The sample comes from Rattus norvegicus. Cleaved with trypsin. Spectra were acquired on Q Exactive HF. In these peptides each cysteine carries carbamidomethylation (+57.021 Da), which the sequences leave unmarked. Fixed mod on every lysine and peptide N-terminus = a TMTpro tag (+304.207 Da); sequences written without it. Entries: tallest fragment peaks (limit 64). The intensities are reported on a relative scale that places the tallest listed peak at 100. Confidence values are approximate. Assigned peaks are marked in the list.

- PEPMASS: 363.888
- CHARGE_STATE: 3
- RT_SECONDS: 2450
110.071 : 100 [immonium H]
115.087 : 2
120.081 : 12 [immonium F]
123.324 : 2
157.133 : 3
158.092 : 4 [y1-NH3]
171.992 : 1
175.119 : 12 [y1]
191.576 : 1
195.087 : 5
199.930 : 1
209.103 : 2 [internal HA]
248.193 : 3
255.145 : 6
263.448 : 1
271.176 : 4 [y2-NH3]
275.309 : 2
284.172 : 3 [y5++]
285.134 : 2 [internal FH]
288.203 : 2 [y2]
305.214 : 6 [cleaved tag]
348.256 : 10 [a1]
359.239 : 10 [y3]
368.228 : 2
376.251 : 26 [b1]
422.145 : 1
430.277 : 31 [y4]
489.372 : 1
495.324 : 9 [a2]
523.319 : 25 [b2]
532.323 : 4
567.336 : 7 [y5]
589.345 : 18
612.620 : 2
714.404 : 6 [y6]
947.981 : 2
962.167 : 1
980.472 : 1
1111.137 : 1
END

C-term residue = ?
R = arginine.

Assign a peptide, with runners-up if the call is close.
AFHAALR (prob. 99%)

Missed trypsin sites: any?
There are none.

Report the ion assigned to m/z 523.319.
The m/z 523.319 peak is b2, meaning the first 2 residues (AF), charge 1+.

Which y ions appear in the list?
y1, y2, y3, y4, y5 and y6.

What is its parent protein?
Actin-related protein 2/3 complex subunit 5-like protein (Arpc5l, A1L108), residues 56 to 62.